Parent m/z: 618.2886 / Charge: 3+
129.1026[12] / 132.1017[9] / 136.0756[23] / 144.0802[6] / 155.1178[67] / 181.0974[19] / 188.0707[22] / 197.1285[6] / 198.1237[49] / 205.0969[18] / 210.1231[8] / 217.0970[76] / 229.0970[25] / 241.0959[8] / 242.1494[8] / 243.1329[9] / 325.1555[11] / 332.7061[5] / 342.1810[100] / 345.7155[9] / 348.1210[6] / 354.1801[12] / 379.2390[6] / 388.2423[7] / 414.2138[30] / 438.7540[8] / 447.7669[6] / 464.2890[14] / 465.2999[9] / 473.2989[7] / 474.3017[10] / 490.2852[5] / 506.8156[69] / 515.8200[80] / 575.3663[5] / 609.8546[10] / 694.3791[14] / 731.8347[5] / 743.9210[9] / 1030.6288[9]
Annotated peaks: y1 +L at 132.1017 | b12^2+ at 731.8347 | y2-H2O at 242.1494 | y2-NH3 at 243.1329
Call: AMKDEEKMEIQEMQL
Est. probability: 45%
Alternative assignments: AMKDEEKMELQEMQL (confidence 15%)
The sequence fits with Ile and with Leu.
Observed mass: 1851.844 Da

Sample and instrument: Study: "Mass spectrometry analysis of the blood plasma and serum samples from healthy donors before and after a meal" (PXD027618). Sample from Homo sapiens. Experimental condition: material: blood serum; clinical group: healthy; extract: endogenous peptides (below 10 kDa ultrafiltrate, C18 desalted). Data were acquired on peptides that had not been treated with a protease. The instrument used was Q Exactive HF.